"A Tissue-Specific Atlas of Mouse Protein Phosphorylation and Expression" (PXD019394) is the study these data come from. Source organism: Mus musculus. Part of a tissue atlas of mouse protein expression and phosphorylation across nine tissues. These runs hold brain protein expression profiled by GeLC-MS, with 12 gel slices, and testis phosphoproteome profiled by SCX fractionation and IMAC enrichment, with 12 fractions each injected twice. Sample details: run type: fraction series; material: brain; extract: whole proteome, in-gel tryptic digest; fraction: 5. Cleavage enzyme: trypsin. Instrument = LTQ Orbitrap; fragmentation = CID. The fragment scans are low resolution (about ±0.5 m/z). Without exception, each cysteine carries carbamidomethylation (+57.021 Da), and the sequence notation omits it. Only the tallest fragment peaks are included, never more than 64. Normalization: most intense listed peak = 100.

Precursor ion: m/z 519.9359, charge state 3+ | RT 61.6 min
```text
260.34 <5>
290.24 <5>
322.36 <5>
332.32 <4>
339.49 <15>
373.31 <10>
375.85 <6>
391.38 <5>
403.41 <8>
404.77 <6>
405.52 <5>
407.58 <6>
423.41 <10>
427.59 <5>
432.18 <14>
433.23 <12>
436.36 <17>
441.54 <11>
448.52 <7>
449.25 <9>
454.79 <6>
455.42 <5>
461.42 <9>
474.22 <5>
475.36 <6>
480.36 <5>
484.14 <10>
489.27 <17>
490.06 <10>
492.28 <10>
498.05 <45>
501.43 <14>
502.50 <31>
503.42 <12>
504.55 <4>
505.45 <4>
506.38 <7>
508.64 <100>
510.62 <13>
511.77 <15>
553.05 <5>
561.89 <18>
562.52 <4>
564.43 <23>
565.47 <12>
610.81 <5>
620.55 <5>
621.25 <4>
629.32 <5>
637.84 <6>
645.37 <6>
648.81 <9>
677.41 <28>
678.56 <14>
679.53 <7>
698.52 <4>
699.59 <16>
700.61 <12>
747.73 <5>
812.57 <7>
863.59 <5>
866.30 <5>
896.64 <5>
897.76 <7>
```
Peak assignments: 322.36 y2+ | 436.36 y3+ | 564.43 y4+ | 677.41 y5+ | 339.49 y5++ | 404.77 y6++ | 448.52 y7++ | 332.32 b6++ | 375.85 b7++ | 441.54 b8++ | 498.05 b9++ | 561.89 b10++ | 565.47 y4+ 13C | 678.56 y5+ 13C
Assignment: QHGVLQSMLQNFR
Conf.: 0.99
Mods: none
Calculated mass: 1556.7882 Da
Precursor mass error: -1.5 ppm
Share of listed intensity explained: 30%
Backbone bonds with an ion: 6 of 12
Protein: G protein-regulated inducer of neurite outgrowth 3 (Gprin3, Q8BWS5)
Organism: Mus musculus
Observed mass: 1556.786 Da
Order taken from the database: Q1-Q6, F12-R13